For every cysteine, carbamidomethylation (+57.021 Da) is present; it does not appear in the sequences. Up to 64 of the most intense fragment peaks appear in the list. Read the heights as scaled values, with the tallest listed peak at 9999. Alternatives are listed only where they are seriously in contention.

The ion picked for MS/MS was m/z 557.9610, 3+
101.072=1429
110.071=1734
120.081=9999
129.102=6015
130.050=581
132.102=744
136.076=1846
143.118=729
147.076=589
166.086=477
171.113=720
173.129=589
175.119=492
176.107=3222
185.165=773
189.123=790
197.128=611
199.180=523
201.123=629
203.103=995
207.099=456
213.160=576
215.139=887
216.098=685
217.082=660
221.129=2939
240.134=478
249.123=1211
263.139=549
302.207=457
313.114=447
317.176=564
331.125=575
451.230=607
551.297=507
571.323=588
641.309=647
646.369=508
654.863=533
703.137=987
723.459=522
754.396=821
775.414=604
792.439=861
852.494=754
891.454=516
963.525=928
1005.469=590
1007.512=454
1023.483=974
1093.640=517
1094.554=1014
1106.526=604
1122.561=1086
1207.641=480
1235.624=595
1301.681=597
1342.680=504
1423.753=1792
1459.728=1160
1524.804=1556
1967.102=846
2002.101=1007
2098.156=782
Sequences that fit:
1) FTDSQLQEGKHVIGL: 0.99
Molecular formula: C74H118N20O24; Calculated mass: 1670.8628 Da; Precursor mass error: -1.0 ppm; Intensity explained: 41%; Bond coverage: 8 of 14; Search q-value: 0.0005; Protein: Transgelin (Tagln, P37804); Location: 163-177; Species: Mus musculus; Order not shown by the fragments: S4-Q5, L6-Q7, E8-V12
Fragment ions: 101.072 = imm Q, 110.071 = imm H, 120.081 = imm F, 132.102 = y1, 171.113 = y2-H2O, 189.123 = y2, 221.129 = a2, 249.123 = b2, 302.207 = y3, 313.114 = int DSQ-H2O, 331.125 = int DSQ, 654.863 = y12²⁺, 754.396 = y14-NH3²⁺, 852.494 = y8, 963.525 = y9-NH3, 1093.640 = y10, 1423.753 = y13, 1524.804 = y14

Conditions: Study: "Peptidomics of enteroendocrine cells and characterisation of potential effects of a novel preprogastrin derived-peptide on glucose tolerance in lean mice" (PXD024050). Taxonomy: Mus musculus. FACS-sorted cells or tissue homogenised in 6 M guanidine HCl, 80% acetonitrile precipitation, HLB µElution SPE, reduction and alkylation; nano-flow LC-MS/MS on Q Exactive Plus, data-dependent acquisition, PEAKS identification. Prep note: protease digestion skipped.